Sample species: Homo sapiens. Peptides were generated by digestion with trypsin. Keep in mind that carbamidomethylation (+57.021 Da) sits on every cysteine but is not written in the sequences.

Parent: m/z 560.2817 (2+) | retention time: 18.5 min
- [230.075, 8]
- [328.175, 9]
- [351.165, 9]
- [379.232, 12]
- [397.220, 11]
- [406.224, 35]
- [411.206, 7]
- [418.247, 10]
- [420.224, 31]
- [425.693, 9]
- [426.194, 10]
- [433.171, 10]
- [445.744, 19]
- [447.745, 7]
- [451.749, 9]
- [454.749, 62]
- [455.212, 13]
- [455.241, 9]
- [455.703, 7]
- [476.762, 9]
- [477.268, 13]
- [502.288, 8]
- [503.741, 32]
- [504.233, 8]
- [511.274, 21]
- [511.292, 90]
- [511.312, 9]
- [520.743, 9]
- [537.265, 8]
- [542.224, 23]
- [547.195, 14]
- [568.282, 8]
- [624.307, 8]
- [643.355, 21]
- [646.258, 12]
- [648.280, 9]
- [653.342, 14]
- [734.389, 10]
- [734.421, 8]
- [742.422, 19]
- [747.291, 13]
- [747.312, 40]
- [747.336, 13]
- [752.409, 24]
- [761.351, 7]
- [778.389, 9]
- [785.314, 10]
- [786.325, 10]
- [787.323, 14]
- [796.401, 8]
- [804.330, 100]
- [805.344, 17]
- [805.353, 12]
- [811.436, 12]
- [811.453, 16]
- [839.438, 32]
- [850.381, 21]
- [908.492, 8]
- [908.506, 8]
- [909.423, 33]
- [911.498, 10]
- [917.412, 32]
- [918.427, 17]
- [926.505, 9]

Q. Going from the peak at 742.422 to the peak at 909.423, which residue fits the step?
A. A residue mass of 166.998, that of serine (S) with phosphorylation, matches the observed gap of 167.001.

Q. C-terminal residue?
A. K (lysine).

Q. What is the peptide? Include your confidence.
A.
1) LPS(ph)VENRPK: secure

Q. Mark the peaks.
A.
  379.232 b4-H3PO4
  406.224 y7-H3PO4^2+
  454.749 y8-H3PO4^2+
  455.212 y7^2+
  503.741 y8^2+
  511.292 precursor-H3PO4^2+
  643.355 y5
  742.422 y6
  811.436 y7-H3PO4
  908.492 y8-H3PO4
  909.423 y7